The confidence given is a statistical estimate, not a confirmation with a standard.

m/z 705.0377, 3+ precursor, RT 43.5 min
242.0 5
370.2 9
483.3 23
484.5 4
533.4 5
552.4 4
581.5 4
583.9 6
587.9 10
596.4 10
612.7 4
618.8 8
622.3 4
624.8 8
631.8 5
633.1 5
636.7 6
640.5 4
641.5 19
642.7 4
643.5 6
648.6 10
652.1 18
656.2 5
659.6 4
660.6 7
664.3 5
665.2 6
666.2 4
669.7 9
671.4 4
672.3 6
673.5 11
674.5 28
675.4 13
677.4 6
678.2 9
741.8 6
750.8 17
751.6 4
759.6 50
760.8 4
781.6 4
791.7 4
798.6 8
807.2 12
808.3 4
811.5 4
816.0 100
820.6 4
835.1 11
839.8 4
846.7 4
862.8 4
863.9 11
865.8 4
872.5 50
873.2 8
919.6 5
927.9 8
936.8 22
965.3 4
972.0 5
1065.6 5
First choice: (+27.99)-AAAQLLQSQAQQSGAQQTKK - low
Ion assignments: y(15)^2 816.0, y(14)^2 759.6, y(16)^2 872.5, b(5) 483.3, y(17)^2 936.8, y(12)^2 652.1, y(15)-H2O^2 807.2, b(6) 596.4, y(18)^3 648.6, y(11)^2 587.9, b(4) 370.2, b(13)^2 677.4, y(18)^2 972.0, b(8) 811.5, y(10)^2 552.4, b(5) M+1 484.5

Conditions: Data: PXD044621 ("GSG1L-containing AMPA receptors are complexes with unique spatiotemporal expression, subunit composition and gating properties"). Sample origin: Rattus norvegicus. Sample conditions: material: brain membranes; extract: affinity purified protein complexes, in-gel tryptic digest. The sample was digested using trypsin. Spectra were acquired on LTQ Orbitrap Elite. Low-resolution MS/MS; allow 0.5 m/z on fragment masses.